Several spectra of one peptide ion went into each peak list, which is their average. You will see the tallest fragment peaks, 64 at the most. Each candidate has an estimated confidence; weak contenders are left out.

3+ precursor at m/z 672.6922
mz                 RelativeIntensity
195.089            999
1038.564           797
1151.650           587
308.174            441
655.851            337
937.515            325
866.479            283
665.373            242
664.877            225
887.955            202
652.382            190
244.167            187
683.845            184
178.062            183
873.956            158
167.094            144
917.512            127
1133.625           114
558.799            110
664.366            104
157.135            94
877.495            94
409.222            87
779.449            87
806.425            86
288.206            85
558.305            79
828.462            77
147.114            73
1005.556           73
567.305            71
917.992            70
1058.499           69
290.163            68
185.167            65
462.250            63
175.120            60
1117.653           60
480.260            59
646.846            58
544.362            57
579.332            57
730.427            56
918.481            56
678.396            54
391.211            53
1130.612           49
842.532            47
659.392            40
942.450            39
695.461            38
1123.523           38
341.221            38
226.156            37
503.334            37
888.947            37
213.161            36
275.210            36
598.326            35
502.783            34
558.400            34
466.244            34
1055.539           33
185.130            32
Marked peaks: y1 +R = 175.120 | y3 +QY = 466.244 | y4 +I = 579.332 | y5 +V = 678.396 | y6 +T = 779.449 | y7 +S = 866.479 | y8 +A = 937.515 | y9 +T = 1038.564 | y10 +L = 1151.650 | y12-H2O^2+ = 664.366 | y16-H2O^2+ = 877.495 | int GHL = 308.174 | int VIQ = 341.221 | int GHLT = 409.222
Top candidate: EDAAKRGHLTASTVIQYR
Probability: 0.99
Calculated mass: 2015.0548 Da | Explained intensity: 36% | Backbone bonds with an ion: 9 of 17 | From protein: 2-dehydro-3-deoxygluconokinase (kdgK, P37647) | Position in protein: 281-298 | Protein's organism: Escherichia coli

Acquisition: Organism: Escherichia coli. Fragmentation method: HCD.